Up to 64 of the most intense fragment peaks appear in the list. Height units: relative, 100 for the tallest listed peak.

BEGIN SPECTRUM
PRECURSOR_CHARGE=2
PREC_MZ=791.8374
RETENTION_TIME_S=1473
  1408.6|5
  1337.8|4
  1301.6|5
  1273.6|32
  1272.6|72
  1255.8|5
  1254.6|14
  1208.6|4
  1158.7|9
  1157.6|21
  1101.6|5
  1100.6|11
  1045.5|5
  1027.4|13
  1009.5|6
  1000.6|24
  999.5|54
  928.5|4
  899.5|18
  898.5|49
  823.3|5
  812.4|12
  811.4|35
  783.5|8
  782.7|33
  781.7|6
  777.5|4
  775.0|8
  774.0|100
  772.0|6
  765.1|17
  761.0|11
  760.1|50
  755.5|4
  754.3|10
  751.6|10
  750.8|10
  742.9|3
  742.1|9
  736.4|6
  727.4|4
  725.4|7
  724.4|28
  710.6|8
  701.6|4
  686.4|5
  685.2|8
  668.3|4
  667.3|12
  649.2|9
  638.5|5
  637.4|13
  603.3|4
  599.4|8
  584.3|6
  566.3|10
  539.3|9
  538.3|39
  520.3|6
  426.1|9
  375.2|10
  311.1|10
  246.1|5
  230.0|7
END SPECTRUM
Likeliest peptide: YM[Oxidation]DGTTSSSVYEAR
ID confidence: 99%
Modified residues: oxidation on M2
Elemental formula: C65H99N17O27S
Calculated mass: 1581.6617 Da
Bonds covered: 13 of 13
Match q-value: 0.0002
Residues whose order the peaks leave open: none
Matched peaks:
  246.1 y2+
  375.2 y3+
  538.3 y4+
  637.4 y5+
  724.4 y6+
  811.4 y7+
  898.5 y8+
  999.5 y9+
  1100.6 y10+
  1157.6 y11+
  1272.6 y12+
  710.6 y13++
  311.1 b2+
  426.1 b3+
  584.3 b5+
  685.2 b6+
  1045.5 b10+
  1208.6 b11+
  1337.8 b12+
  1408.6 b13+
  520.3 y4-H2O+
  1254.6 y12-H2O+
  566.3 b5-H2O+
  667.3 b6-H2O+
  754.3 b7-H2O+
  928.5 b9-H2O+
  1027.4 b10-H2O+
  782.7 p-H2O++
  539.3 y4+ 13C
  638.5 y5+ 13C
  725.4 y6+ 13C
  755.5 b7-H2O+ 13C
  812.4 y7+ 13C
  899.5 y8+ 13C
  1000.6 y9+ 13C
  1101.6 y10+ 13C
  1158.7 y11+ 13C
  1255.8 y12-H2O+ 13C
  1273.6 y12+ 13C

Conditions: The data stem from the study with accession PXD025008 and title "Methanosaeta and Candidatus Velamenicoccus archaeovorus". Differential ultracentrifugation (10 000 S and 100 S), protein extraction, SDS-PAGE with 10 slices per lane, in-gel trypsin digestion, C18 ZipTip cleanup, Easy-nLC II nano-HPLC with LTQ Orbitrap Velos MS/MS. Recorded for this sample: run type: fraction series; organism: Methanosaeta and Candidatus Velamenicoccus archaeovorus (enrichment culture); material: cells; medium: methanogenic medium with limonene as carbon source; extract: 10 000 S pellet (10kS cells); fraction: gel slice 01. Cleaved with trypsin. Which instrument and fragmentation? LTQ Orbitrap Velos and CID. Expect fragment mass errors of up to 0.5 m/z.